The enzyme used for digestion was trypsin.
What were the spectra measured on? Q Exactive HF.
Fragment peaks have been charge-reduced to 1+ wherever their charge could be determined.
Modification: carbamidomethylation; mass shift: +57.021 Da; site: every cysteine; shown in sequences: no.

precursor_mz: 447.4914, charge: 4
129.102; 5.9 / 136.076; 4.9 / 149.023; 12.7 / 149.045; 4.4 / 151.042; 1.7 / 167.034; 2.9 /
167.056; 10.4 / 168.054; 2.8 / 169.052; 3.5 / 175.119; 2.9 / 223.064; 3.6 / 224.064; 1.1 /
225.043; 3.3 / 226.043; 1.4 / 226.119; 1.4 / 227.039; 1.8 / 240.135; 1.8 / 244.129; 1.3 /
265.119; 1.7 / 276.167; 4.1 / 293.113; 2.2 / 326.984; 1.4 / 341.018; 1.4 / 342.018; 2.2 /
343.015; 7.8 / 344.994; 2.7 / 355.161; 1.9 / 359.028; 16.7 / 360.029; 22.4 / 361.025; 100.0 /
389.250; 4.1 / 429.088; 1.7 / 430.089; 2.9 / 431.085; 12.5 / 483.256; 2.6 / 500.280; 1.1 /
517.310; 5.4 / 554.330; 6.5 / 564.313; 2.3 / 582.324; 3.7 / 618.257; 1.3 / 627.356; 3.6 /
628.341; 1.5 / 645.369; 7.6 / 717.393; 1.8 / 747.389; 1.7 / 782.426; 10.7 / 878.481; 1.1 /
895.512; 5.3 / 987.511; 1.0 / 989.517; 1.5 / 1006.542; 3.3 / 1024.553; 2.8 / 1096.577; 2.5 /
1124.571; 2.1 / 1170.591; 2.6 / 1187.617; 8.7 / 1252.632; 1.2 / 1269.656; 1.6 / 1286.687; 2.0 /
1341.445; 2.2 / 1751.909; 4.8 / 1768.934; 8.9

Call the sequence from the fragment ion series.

Taking the precursor at m/z 447.4914 with its charge of 4+, we get a neutral mass of 1785.936 Da.

Reading from the C-terminal end, the y series starts at water plus a proton (19.018):
y1 175.119: +156.101 = R
y2 276.167: +101.048 = T
y3 389.250: +113.083 = L/I
y4 517.310: +128.060 = Q
y5 645.369: +128.059 = Q
y6 782.426: +137.057 = H
y7 895.512: +113.086 = L/I
y8 1024.553: +129.041 = E
y9 1187.617: +163.064 = Y
y10 1286.687: +99.070 = V
Between the last y ion and the whole peptide (MH+): 500.26 = a stretch that the mass alone does not identify

That gives [500.26 Da]VYELHQQLTR; these steps do not settle the rest. L stands for leucine or isoleucine, which have the same mass.

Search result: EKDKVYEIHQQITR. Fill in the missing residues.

EKDK accounts for the 500.26 gap (calc. 500.259).
The whole peptide comes to 1785.937 Da, against 1785.936 measured.

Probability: 99%
Peak identities: 136.076 (immonium Y); 175.119 (y1); 240.135 (b2-18); 276.167 (y2); 355.161 (b3-18); 389.250 (y3); 483.256 (b4-18); 500.280 (y4-17); 517.310 (y4); 582.324 (b5-18); 627.356 (y5-18); 628.341 (y5-17); 645.369 (y5); 747.389 (b12-18^2); 782.426 (y6); 878.481 (y7-17); 895.512 (y7); 987.511 (b8-18); 1006.542 (y8-18); 1024.553 (y8); 1124.571 (b9-18); 1170.591 (y9-17); 1187.617 (y9); 1252.632 (b10-18); 1269.656 (y10-17); 1286.687 (y10)